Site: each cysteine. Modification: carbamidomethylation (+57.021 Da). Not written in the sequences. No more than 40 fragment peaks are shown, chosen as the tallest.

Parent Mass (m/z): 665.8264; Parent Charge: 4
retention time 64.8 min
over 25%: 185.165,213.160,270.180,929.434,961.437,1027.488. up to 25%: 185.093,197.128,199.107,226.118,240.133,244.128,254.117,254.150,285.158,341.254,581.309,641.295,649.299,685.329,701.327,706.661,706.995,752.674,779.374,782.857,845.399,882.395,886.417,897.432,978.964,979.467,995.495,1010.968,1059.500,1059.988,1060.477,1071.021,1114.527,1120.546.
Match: LVGVSSPVGTAELHEMKM(ox)ENNVM(ox)R [45%] or LVGVSSPVGTAELHEM(ox)KMENNVM(ox)R [35%] or LVGVSSPVGTAELHEM(ox)KM(ox)ENNVMR [5%]
Fragment assignments (top candidate): y(5) at 649.299; y(14)++ at 882.395; y(16)++ at 961.437; y(16)+++ at 641.295; y(17)++ at 1010.968; y(18)++ at 1059.500; y(18)+++ at 706.661; b(2) at 213.160; b(3) at 270.180; b(21)++ at 1120.546; y(16)-CH4SO++ at 929.434; y(17)-CH4SO++ at 978.964; y(18)-CH4SO++ at 1027.488; a(2) at 185.165; int. SP at 185.093; int. PV at 197.128; int. GVS-H2O at 226.118; int. GVS at 244.128; int. PVG at 254.150; y(18)+++ isotope at 706.995; y(17)-CH4SO++ isotope at 979.467

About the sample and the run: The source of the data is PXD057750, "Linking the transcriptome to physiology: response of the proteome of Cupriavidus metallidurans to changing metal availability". Species sampled: Cupriavidus metallidurans CH34. Experimental condition: medium: Tris-buffered mineral salt medium with sodium gluconate. For digestion, trypsin was used. Setup: Orbitrap Exploris 480, HCD.